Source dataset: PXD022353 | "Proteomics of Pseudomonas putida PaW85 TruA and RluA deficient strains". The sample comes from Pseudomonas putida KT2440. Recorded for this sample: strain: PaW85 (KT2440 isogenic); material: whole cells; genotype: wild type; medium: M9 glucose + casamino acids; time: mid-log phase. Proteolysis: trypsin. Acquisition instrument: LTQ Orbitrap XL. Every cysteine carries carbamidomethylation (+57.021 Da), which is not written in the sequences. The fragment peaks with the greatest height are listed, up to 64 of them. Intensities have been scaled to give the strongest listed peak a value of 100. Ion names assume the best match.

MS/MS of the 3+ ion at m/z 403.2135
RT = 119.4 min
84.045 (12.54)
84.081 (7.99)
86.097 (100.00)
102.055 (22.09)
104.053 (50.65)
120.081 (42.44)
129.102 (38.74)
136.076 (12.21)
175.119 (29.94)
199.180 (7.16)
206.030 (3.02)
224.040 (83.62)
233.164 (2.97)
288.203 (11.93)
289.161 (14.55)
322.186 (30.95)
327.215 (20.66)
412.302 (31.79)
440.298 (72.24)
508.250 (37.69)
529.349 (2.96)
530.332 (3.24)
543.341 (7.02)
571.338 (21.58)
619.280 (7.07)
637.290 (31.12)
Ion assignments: 84.045 (E-H2O immonium), 86.097 (L/I immonium), 102.055 (E immonium), 104.053 (M immonium), 120.081 (F immonium), 175.119 (y1), 322.186 (y2), 327.215 (b3), 412.302 (a4), 440.298 (b4), 508.250 (y4), 543.341 (a5), 571.338 (b5), 619.280 (y5-H2O), 637.290 (y5)
Matches:
1. RGLLMEGEFR | 99%
Mods: none; Elemental formula: C52H86N16O15S; Mass error: +0.6 ppm; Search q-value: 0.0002; Protein match: LPS-assembly protein LptD (lptD, A5VXJ8); Protein positions: 356-365; Stretches of unproven order: R1-L3, G7-E8